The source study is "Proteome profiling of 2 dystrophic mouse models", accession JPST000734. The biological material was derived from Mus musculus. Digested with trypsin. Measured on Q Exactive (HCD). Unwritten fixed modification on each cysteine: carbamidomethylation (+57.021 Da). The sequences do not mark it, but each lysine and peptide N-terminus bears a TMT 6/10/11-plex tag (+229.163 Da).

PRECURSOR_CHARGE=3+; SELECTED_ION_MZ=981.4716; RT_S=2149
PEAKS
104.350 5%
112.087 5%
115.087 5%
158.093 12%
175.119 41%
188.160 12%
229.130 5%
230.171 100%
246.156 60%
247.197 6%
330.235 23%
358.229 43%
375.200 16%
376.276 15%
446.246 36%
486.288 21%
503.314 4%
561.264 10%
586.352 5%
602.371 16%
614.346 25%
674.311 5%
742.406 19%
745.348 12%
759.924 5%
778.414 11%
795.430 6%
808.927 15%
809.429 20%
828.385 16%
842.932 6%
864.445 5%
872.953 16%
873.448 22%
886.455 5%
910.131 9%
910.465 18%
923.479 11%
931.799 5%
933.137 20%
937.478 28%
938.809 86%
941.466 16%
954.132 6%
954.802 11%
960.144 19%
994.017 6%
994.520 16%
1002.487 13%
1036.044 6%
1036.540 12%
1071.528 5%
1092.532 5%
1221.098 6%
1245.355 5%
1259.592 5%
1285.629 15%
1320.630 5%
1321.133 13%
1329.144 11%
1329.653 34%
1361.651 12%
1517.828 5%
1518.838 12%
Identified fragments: 175.119 is y1 +R, 246.156 is y2 +A, 375.200 is y3 +E, 358.229 is b1 +Q, 486.288 is b2 +Q, 614.346 is b3 +Q, 742.406 is b4 +Q, 873.448 is b5 +M, 1002.487 is b6 +E, 1259.592 is b8 +QE, 808.927 is b9++ +K, 872.953 is b10++ +Q, 937.478 is b11++ +E, 994.017 is b12++ +L, 158.093 is y1-NH3, 229.130 is y2-NH3, 674.311 is y6-CH4SO, 745.348 is y7-CH4SO, 864.445 is b10-NH3++, 330.235 is a1, 586.352 is a3, 960.144 is parent-CH4SO+++, 112.087 is Imm-R-NH3, 230.171 is tag ion, 809.429 is b9++ 13C
Top candidate: QQQQMEQEKQELM[+15.9949]ASM[+15.9949]EEAR
How sure: 0.99
Theoretical neutral mass: 2941.3985 Da | Precursor error: -1.9 ppm | Explained intensity: 52% | Bond coverage: 14 of 19 | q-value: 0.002 | Neutral mass: 2941.393 Da | Order not fixed by the main ion series: Q7-E8, M13-E17